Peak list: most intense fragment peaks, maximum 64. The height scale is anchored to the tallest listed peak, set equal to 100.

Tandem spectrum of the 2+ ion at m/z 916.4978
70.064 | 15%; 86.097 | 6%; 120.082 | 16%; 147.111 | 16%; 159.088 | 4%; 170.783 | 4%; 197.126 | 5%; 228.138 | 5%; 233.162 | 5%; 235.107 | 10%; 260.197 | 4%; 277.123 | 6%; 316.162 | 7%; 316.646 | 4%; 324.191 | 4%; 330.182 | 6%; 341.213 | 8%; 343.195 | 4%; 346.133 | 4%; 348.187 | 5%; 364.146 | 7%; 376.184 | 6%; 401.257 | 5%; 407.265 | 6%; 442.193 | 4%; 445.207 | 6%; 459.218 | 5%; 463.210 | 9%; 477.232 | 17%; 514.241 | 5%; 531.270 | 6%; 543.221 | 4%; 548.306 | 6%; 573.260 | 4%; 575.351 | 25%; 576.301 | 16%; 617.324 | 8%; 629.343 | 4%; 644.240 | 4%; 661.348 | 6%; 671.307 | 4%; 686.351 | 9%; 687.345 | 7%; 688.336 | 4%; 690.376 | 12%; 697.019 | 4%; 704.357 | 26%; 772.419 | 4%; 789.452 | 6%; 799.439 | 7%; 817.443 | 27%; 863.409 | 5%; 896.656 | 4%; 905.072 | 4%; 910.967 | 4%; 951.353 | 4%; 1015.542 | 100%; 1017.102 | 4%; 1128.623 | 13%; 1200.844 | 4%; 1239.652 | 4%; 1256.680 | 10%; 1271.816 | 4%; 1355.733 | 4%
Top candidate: LSFEVQLPEVDPAFIK - very high, 99%
Chemical formula: C87H134N18O25 | Calculated mass: 1830.9768 Da | Error: +2.3 ppm | Share of listed intensity explained: 72% | Bonds covered: 11 of 15 | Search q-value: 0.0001 | Stretches of unproven order: L1-F3, P8-E9, P12-A13
Ions assigned: y1 at 147.111, y2 at 260.197, y3 at 407.265, y5 at 575.351, y6 at 690.376, y7 at 789.452, y9 at 1015.542, y10 at 1128.623, y11 at 1256.680, y12 at 1355.733, b3 at 348.187, b4 at 477.232, b5 at 576.301, b6 at 704.357, b7 at 817.443, y7-NH3 at 772.419, y11-NH3 at 1239.652, b3-H2O at 330.182, b4-H2O at 459.218, b6-H2O at 686.351, b6-NH3 at 687.345, b7-H2O at 799.439, a5 at 548.306, int SF at 235.107, int PAF at 316.162, int SFE at 364.146, int FEV at 376.184, imm. P at 70.064, imm. L/I at 86.097, imm. F at 120.082

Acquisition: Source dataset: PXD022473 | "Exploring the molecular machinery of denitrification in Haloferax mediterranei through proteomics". organism=Haloferax mediterranei ATCC 33500. Experimental condition: strain: R-4 (ATCC 33500); material: membrane fraction (detergent micelles); genotype: wild type; treatment: anaerobic with 50 mM nitrate (denitrifying); time: 6 days anaerobic incubation; medium: 20% salt water with 0.5% yeast extract; extract: Triton X-100 solubilised membrane proteins; method: reversed-phase peptide LC, positive ESI QTOF, Auto MS/MS. Enzyme used for proteolysis: trypsin. The spectra were recorded with CID fragmentation.